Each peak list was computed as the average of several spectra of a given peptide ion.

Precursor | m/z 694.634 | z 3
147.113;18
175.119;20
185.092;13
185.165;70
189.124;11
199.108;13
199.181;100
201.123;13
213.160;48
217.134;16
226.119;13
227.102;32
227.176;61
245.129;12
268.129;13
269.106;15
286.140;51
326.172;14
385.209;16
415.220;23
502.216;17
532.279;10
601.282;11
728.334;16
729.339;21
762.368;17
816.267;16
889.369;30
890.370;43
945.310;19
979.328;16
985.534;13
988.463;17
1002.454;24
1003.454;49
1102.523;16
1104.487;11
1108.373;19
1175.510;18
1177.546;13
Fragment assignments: 147.11 (y1 +K); 945.31 (y6); 1108.37 (y7 +Y); 227.18 (b2 +II); 199.18 (a2); 268.13 (int. PST-H2O); 286.14 (int. PST); 502.22 (int. PSTSE); 601.28 (int. PSTSEV)
Shortlist:
  IIFPSTSEVYGMC(+305.07)SDK (confidence 0.90)
Modifications: glutathionylation on C13
Formula: C88H136N20O32S3
Calculated monoisotopic mass: 2080.8792 Da
Share of listed intensity explained: 32%
Cleavages seen: 4 of 15
Protein: Bifunctional polymyxin resistance protein ArnA (arnA, P77398)
Position in protein: 427-442
Taxon: Escherichia coli

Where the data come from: The origin of the sample is Escherichia coli. How were the ions fragmented? By HCD.